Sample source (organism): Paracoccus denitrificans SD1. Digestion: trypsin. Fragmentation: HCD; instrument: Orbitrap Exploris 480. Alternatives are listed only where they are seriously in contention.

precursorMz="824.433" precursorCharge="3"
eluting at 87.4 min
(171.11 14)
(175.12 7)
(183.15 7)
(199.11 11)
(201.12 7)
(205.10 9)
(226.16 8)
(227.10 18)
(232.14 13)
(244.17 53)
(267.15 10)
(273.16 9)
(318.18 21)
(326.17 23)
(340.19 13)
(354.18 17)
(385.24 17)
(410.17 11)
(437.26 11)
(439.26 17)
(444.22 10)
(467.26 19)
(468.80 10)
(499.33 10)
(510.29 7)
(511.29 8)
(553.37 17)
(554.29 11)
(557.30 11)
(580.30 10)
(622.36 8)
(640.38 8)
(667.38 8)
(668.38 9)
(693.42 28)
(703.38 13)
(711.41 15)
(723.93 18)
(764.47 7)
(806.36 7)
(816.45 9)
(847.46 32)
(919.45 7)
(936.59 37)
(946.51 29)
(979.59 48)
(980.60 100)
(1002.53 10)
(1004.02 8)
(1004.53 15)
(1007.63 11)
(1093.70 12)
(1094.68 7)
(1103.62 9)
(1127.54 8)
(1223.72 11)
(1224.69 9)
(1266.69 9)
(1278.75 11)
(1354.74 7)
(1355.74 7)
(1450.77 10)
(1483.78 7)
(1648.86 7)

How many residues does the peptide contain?
23 residues.

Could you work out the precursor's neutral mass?
Result 2470.277 Da; calc: (m/z − 1.00728) × 3.

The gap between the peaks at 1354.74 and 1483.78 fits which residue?
gap=129.04; residue=glutamate (E); residue mass=129.04

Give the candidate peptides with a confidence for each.
LGFFDPTPIEMSEAPTGKPLVPK (99%)

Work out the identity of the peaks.
- 171.11: b2
- 226.16: y2-H2O
- 244.17: y2
- 318.18: b3
- 340.19: internal PIE
- 410.17: internal FFD
- 468.80: y9²⁺
- 553.37: y5
- 847.46: y16²⁺
- 936.59: y9
- 946.51: y18²⁺
- 1004.02: y19²⁺
- 1004.53: y19²⁺ isotope
- 1007.63: y10
- 1354.74: y13
- 1355.74: y13 isotope
- 1483.78: y14
Further peaks fit a co-eluting peptide: ISPAGQIPVLILPDGR [z=2] - y1 175.12, b2 201.12, y2 232.14, y4 444.22, b6 554.29, y5 557.30, b7 667.38, y9 979.59